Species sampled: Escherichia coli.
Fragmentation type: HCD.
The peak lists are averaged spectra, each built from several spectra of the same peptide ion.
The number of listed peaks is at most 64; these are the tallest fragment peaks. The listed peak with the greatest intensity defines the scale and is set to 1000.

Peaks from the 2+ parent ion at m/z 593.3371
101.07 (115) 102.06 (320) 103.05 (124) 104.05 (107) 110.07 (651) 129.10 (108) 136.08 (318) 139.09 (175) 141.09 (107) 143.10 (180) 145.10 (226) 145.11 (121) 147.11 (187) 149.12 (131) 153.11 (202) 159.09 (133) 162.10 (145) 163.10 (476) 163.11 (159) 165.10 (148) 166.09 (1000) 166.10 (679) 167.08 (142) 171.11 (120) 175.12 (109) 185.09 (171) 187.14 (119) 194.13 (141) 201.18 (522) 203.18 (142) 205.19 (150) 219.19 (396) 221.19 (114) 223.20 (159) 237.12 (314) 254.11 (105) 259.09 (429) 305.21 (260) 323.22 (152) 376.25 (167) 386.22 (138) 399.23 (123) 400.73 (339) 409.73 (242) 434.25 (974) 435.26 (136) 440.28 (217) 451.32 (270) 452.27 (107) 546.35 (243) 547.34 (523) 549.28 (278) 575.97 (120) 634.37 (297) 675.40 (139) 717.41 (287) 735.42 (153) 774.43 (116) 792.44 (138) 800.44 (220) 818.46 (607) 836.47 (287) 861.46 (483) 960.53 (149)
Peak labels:
imm. E	102.06
y1	166.09
y2	237.12
intact tag	305.21
b1	434.25
b1 M+1	435.26
b2	547.34
b3	634.37
b4-H2O	717.41
b4	735.42
b5-H2O	818.46
b5	836.47
First choice: [iTRAQ8plex]-EISTTIAF
Assignment confidence: 0.99
PTMs: an iTRAQ 8-plex tag on the N-terminus
Elemental formula: C47[13C]7H88N11[15N]O17
Theoretical neutral mass: 1184.6596 Da
Intensity explained: 32%
From protein: Pyruvate dehydrogenase E1 component (aceE, P0AFG8)
Location: 492-499